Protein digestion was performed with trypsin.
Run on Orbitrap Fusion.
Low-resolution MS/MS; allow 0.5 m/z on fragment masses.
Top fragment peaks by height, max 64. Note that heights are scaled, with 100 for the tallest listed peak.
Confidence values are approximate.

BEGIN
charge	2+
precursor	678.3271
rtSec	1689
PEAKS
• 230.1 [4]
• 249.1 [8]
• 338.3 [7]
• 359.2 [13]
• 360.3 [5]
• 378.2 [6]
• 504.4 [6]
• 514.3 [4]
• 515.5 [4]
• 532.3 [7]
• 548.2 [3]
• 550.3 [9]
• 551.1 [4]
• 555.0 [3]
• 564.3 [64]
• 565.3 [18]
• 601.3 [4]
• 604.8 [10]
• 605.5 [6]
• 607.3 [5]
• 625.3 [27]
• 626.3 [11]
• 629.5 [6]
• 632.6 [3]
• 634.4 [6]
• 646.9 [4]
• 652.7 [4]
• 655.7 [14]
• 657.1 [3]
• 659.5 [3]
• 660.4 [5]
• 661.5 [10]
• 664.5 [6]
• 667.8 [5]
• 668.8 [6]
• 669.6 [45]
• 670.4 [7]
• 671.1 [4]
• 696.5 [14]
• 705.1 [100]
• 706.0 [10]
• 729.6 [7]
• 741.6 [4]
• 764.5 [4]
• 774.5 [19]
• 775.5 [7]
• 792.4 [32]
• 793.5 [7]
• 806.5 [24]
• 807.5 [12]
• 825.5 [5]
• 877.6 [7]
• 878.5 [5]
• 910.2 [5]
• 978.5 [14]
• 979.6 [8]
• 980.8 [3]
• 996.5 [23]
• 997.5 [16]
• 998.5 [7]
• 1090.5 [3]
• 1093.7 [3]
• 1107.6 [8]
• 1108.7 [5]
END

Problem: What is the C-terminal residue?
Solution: It is arginine (R).

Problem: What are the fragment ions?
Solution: 338.3 (y2) | 564.3 (y4) | 806.5 (y6) | 877.6 (y7) | 978.5 (y8) | 1107.6 (y9) | 249.1 (b2) | 378.2 (b3) | 550.3 (b5) | 792.4 (b7) | 660.4 (y5-NH3) | 1090.5 (y9-NH3) | 532.3 (b5-H2O) | 774.5 (b7-H2O) | 764.5 (a7) | 669.6 (p-H2O^2) | 565.3 (y4 iso1) | 775.5 (b7-H2O iso1) | 793.5 (b7 iso1) | 807.5 (y6 iso1) | 979.6 (y8 iso1) | 1108.7 (y9 iso1)

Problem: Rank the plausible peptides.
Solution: TFETAELPEYR
Certainty: 99%
Could also be: none

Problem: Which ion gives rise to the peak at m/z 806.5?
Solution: m/z 806.5 is identified as y6, representing the last 6 residues (ELPEYR), charge 1+.

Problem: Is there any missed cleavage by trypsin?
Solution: None were missed.